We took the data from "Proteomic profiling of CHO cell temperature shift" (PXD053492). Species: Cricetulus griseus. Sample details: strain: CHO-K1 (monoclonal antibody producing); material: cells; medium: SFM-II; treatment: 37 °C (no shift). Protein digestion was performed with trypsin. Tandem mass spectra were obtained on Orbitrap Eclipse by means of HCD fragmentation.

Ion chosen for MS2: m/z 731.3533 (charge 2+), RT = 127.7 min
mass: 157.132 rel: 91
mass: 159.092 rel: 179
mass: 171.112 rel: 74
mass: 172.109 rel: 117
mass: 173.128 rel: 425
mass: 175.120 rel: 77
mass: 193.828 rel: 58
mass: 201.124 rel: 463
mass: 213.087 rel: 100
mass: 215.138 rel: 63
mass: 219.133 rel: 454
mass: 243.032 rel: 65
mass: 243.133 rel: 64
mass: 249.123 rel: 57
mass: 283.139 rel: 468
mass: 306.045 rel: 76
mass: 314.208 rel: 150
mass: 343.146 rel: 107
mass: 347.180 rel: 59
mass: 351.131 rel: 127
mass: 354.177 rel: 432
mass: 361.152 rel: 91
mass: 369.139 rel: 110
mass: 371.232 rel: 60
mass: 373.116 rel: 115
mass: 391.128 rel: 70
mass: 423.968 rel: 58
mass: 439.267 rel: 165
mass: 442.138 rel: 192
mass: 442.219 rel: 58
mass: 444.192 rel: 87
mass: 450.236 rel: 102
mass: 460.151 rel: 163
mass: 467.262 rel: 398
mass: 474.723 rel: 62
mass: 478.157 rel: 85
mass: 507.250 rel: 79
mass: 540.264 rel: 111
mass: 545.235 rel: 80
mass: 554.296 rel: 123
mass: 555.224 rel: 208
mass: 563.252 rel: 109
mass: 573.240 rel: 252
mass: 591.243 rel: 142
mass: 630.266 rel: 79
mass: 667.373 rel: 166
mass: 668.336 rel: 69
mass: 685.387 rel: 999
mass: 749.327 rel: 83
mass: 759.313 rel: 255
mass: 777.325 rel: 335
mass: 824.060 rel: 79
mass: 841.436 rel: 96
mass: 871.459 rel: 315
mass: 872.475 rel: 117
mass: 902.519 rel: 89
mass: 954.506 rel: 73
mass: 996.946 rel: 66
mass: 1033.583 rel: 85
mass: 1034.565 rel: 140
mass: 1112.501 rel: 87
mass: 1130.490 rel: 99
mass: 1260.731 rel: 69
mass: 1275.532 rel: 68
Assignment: ETC[Carbamidomethyl]SLWPGQALSL (prob. 99%)
Molecular formula: C64H100N16O21S
Mass error: -3.4 ppm
Explained intensity: 60%
Bond coverage: 6 of 12
Ions assigned: 159.092 W immonium, 201.124 y2-H2O, 213.087 b2-H2O, 219.133 y2, 283.139 internal-PGQ, 314.208 y3-H2O, 354.177 internal-PGQA, 361.152 internal-C[Carbamidomethyl]SL, 373.116 b3-H2O, 391.128 b3, 460.151 b4-H2O, 467.262 internal-PGQAL, 478.157 b4, 554.296 internal-PGQALS, 563.252 a5, 573.240 b5-H2O, 591.243 b5, 667.373 y7-H2O, 685.387 y7, 749.327 a6, 759.313 b6-H2O, 777.325 b6, 871.459 y8, 1130.490 b10